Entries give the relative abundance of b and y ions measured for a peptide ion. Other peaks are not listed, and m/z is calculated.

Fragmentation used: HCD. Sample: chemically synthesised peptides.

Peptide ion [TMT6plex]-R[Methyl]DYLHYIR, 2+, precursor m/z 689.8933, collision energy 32
175.119=999 <y1>
288.203=40 <y2>
400.287=330 <b1>
451.266=100 <y3>
464.764=699 <b5²⁺>
515.314=310 <b2>
546.295=829 <b6²⁺>
588.325=90 <y4>
602.837=350 <b7²⁺>
791.461=90 <b4>
864.473=400 <y6>
928.520=80 <b5>
979.500=230 <y7>
1091.583=130 <b6>
1204.668=290 <b7>

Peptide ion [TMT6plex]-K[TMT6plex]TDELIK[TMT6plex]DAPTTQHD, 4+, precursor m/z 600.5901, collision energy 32
134.045=10 <y1>
271.104=899 <y2>
294.218=40 <b1²⁺>
344.742=30 <b2²⁺>
399.162=30 <y3>
402.255=420 <b3²⁺>
466.776=150 <b4²⁺>
500.210=30 <y4>
505.995=110 <b7³⁺>
523.318=120 <b5²⁺>
544.338=999 <b8³⁺>
568.017=699 <b9³⁺>
579.860=80 <b6²⁺>
634.050=330 <b11³⁺>
667.733=310 <b12³⁺>
677.862=10 <y10²⁺>
710.419=410 <b13³⁺>
734.404=10 <y11²⁺>
758.489=20 <b7²⁺>
769.348=50 <y7>
798.925=30 <y12²⁺>
803.503=10 <b3>
816.003=80 <b8²⁺>
851.521=90 <b9²⁺>
950.572=30 <b11²⁺>
1001.095=20 <b12²⁺>
1045.629=10 <b5>

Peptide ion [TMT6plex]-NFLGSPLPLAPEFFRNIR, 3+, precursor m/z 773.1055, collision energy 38
175.119=589 <y1>
279.677=20 <y4²⁺>
288.203=70 <y2>
344.213=529 <b1>
353.211=30 <y5²⁺>
402.246=110 <y3>
426.746=310 <y6²⁺>
491.282=589 <b2>
539.793=410 <y8²⁺>
558.347=30 <y4>
575.312=170 <y9²⁺>
604.366=340 <b3>
631.854=20 <y10²⁺>
661.387=410 <b4>
680.380=539 <y11²⁺>
705.415=20 <y5>
736.922=20 <y12²⁺>
748.419=999 <b5>
785.449=180 <y13²⁺>
828.965=50 <y14²⁺>
845.472=30 <b6>
852.484=50 <y6>
857.475=180 <y15²⁺>
914.017=110 <y16²⁺>
958.556=589 <b7>
987.552=90 <y17²⁺>
1015.557=60 <b16²⁺>
1072.099=70 <b17²⁺>
1078.579=230 <y8>
1149.616=70 <y9>
1168.693=40 <b9>
1239.730=40 <b10>
1262.700=20 <y10>
1359.753=90 <y11>

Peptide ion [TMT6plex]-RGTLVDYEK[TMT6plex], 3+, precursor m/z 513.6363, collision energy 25
272.674=10 <b3²⁺>
329.216=20 <b4²⁺>
334.694=30 <y3²⁺>
376.276=110 <y1>
378.750=110 <b5²⁺>
392.208=10 <y4²⁺>
436.264=999 <b6²⁺>
505.318=120 <y2>
517.795=60 <b7²⁺>
582.317=70 <b8²⁺>
657.424=10 <b4>
668.382=380 <y3>
756.493=20 <b5>
783.409=90 <y4>
871.520=30 <b6>
882.477=10 <y5>

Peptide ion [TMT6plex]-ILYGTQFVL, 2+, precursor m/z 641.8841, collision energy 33
132.102=20 <y1>
231.170=150 <y2>
343.254=70 <b1>
378.239=10 <y3>
456.338=200 <b2>
619.402=210 <b3>
676.423=270 <b4>
777.471=220 <b5>
905.529=999 <b6>
1052.598=420 <b7>
1151.666=20 <b8>

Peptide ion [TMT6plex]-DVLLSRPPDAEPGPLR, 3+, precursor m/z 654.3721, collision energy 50
175.119=619 <y1>
288.203=30 <y2>
345.197=999 <b1>
385.256=70 <y3>
442.277=60 <y4>
444.266=639 <b2>
457.287=60 <b6²⁺>
524.775=20 <y10²⁺>
539.330=629 <y5>
557.350=549 <b3>
611.853=180 <b9²⁺>
647.372=20 <b10²⁺>
668.373=20 <y6>
670.434=150 <b4>
711.893=40 <b11²⁺>
739.410=200 <y7>
757.466=60 <b5>
760.420=10 <b12²⁺>
788.930=20 <b13²⁺>
808.960=10 <y15²⁺>
854.437=40 <y8>
951.489=70 <y9>
1048.542=60 <y10>

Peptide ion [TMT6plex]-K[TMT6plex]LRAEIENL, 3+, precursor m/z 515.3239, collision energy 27
132.102=559 <y1>
246.145=457 <y2>
294.218=51 <b1²⁺>
375.187=34 <y3>
428.810=68 <b3²⁺>
528.850=390 <b5²⁺>
585.392=203 <b6²⁺>
649.913=999 <b7²⁺>
706.935=915 <b8²⁺>

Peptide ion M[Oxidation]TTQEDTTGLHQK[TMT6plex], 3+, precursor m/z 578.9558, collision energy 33
249.090=549 <b2>
321.200=310 <y3²⁺>
350.138=70 <b3>
376.276=280 <y1>
377.742=50 <y4²⁺>
406.253=110 <y5²⁺>
456.777=150 <y6²⁺>
504.334=390 <y2>
507.301=290 <y7²⁺>
564.814=519 <y8²⁺>
629.335=969 <y9²⁺>
641.393=320 <y3>
693.365=519 <y10²⁺>
743.889=999 <y11²⁺>
794.412=250 <y12²⁺>
811.499=100 <y5>
912.546=40 <y6>

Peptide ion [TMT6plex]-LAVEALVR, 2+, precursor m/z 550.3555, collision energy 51
175.119=999 <y1>
274.187=110 <y2>
343.254=519 <b1>
387.271=40 <y3>
414.291=819 <b2>
458.309=230 <y4>
513.360=569 <b3>
587.351=30 <y5>
642.402=879 <b4>
713.440=220 <b5>
757.457=50 <y7>

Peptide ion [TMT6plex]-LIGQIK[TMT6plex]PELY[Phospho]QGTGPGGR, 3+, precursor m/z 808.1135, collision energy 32
175.119=70 <y1>
232.140=30 <y2>
343.254=280 <b1>
386.215=110 <y4>
443.236=110 <y5>
456.338=170 <b2>
513.360=40 <b3>
544.284=50 <y6>
556.384=999 <b6²⁺>
601.305=80 <y7>
641.418=100 <b4>
656.290=60 <y12²⁺>
669.431=270 <b8²⁺>
725.974=100 <b9²⁺>
729.364=40 <y8>
754.502=80 <b5>
834.919=100 <y13²⁺>
847.488=60 <b10²⁺>
891.461=50 <y14²⁺>
911.518=90 <b11²⁺>
940.028=70 <b12²⁺>
972.393=40 <y9>
984.001=160 <y16²⁺>
990.552=40 <b13²⁺>
1019.063=70 <b14²⁺>
1040.543=150 <y17²⁺>
1085.478=40 <y10>
1096.100=20 <b16²⁺>
1111.760=40 <b6>
1124.611=100 <b17²⁺>
1311.573=250 <y12>

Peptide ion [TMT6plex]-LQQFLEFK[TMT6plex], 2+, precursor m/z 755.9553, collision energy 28
343.254=999 <b1>
376.276=615 <y1>
471.313=692 <b2>
523.344=999 <y2>
599.371=461 <b3>
652.387=461 <y3>
746.440=461 <b4>
765.471=538 <y4>
859.524=307 <b5>
912.539=384 <y5>
988.567=538 <b6>
1040.598=230 <y6>
1135.635=230 <b7>
1168.656=538 <y7>